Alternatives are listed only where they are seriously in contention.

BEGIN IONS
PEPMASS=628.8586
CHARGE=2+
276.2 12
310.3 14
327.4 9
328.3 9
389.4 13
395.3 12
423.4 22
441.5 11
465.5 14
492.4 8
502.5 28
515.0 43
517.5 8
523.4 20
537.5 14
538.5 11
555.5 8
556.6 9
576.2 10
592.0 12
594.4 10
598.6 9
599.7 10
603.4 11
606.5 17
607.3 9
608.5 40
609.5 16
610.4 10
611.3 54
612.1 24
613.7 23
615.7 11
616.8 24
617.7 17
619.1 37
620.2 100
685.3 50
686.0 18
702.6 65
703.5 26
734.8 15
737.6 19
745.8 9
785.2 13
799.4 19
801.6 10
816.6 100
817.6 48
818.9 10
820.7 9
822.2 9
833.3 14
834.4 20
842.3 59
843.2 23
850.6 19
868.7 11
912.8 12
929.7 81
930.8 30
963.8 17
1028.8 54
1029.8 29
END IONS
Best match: EVVLNAELIEK (secure, 99%)
Precursor error: +0.2 ppm | Intensity explained: 54% | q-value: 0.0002 | Residues the ladder does not order: E1-V2, A6-E7, E10-K11
Fragment matches: 276.2 [y2], 310.3 [b3-H2O], 328.3 [b3], 389.4 [y3], 423.4 [b4-H2O], 441.5 [b4], 465.5 [y8++], 502.5 [y4], 515.0 [y9++], 537.5 [b5-H2O], 555.5 [b5], 608.5 [b6-H2O], 620.2 [p-H2O++], 702.6 [y6], 703.5 [y6 13C], 737.6 [b7-H2O], 816.6 [y7], 817.6 [y7 13C], 850.6 [b8-H2O], 868.7 [b8], 929.7 [y8], 930.8 [y8 13C], 1028.8 [y9], 1029.8 [y9 13C]

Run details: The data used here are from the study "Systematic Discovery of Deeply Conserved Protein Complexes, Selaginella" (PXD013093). The sample was obtained from Selaginella moellendorffii. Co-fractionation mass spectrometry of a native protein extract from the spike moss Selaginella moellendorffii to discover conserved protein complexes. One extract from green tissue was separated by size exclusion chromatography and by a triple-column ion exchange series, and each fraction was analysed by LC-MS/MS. Sample details: run type: fraction series; material: green tissue; extract: native protein extract, size exclusion chromatography; fraction: SEC fraction 06. The digest was prepared with trypsin. The mass spectrometer was Orbitrap Fusion Lumos. The fragment scans are low resolution (about ±0.5 m/z).